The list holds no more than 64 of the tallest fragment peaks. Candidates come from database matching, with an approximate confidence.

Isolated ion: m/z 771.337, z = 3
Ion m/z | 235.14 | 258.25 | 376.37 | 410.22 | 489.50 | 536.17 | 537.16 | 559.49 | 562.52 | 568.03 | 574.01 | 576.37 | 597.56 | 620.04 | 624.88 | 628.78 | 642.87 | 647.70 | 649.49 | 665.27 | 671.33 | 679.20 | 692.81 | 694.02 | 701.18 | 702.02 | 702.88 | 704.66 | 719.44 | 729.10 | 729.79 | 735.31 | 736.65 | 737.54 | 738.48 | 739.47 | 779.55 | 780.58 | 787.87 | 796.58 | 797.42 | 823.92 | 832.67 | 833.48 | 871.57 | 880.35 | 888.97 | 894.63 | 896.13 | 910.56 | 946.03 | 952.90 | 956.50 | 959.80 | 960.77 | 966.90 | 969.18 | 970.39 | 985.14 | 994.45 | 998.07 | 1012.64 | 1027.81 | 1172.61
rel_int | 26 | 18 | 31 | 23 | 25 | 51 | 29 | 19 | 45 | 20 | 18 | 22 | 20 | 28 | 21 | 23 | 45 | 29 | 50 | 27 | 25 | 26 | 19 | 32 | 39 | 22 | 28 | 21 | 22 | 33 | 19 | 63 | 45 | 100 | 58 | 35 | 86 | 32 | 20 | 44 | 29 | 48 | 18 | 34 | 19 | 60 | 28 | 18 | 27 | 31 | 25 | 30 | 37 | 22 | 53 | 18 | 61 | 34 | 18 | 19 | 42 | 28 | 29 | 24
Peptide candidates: none found

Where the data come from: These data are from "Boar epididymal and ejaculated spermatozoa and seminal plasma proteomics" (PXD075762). The material is from Sus scrofa domesticus. Recorded for this sample: strain: Pietrain; material: epididymal spermatozoa; health: mature fertile; fraction: gel band 18; extract: SDS extraction, SDS-PAGE in-gel tryptic digest. Digested with trypsin. Acquisition details: instrument LTQ Orbitrap Velos, fragmentation CID. Low-resolution MS/MS; allow 0.5 m/z on fragment masses.